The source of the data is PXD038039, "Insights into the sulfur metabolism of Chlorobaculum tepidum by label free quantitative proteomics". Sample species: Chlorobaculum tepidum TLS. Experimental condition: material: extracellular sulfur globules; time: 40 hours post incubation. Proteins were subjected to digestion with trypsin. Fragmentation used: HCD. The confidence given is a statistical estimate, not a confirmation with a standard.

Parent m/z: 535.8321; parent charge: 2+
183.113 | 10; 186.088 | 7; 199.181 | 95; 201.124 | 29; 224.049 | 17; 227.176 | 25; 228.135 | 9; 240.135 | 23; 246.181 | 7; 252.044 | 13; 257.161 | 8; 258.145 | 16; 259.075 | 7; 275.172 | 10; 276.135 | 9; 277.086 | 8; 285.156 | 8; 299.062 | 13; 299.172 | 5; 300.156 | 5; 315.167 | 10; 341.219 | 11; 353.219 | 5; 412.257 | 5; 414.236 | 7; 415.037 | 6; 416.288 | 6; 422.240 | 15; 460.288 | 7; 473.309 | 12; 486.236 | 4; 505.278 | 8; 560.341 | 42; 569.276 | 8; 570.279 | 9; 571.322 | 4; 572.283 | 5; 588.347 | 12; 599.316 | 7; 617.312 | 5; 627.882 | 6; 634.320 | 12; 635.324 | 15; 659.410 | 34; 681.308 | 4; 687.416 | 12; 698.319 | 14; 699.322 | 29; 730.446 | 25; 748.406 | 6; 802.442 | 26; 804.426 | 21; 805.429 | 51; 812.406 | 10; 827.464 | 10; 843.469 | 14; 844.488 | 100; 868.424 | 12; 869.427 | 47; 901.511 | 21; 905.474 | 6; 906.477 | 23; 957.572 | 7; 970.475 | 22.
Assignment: LINAVSGGLVK
Conf.: 0.99
Modified residues: none; Monoisotopic mass: 1069.6495 Da; Precursor mass error: +0.1 ppm; Matched intensity: 44%; Taxon: Chlorobaculum tepidum
Fragment ions:
ion	m/z
y2	246.181
y4	416.288
y5	473.309
y6	560.341
y7	659.410
y8	730.446
y9	844.488
y10	957.572
b2	227.176
b3	341.219
b4	412.257
y9-17	827.464
y9-17^2+	414.236
a2	199.181
int. GGL	228.135
int. AVS-18	240.135
int. AVS	258.145
int. NAV	285.156
int. INA	299.172
int. AVSG	315.167
Probable second peptide in the scan: GIVDVQTIAR, 2+, precursor 536.31. Ions: y4 460.288, y5 588.347, y6 687.416, y7 802.442, y8 901.511